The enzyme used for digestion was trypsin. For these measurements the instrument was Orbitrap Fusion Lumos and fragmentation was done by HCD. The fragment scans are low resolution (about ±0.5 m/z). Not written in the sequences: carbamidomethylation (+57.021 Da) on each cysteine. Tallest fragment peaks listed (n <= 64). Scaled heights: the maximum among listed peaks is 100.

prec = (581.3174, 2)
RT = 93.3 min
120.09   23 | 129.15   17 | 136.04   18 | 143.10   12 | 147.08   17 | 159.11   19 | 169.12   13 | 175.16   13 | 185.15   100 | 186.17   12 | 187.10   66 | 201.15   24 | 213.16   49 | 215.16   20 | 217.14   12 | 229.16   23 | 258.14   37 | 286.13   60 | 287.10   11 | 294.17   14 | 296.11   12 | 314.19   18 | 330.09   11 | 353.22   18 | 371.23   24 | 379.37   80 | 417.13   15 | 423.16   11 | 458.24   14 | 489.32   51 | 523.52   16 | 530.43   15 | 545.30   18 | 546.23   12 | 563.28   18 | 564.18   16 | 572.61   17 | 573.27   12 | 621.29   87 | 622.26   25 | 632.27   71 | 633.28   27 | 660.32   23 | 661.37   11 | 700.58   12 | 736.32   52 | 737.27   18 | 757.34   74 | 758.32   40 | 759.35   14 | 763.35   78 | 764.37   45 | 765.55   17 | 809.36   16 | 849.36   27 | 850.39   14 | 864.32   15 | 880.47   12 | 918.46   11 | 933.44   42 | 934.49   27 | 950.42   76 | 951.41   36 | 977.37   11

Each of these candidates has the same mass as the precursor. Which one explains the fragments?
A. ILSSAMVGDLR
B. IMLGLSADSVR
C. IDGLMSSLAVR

C

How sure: 99%
Peak assignments: 175.16 = y1; 201.15 = a2; 229.16 = b2; 258.14 = a3; 286.13 = b3; 371.23 = a4; 458.24 = y4; 545.30 = y5; 632.27 = y6; 633.28 = y6 M+1; 763.35 = y7; 764.37 = y7 M+1; 933.44 = y9; 934.49 = y9 M+1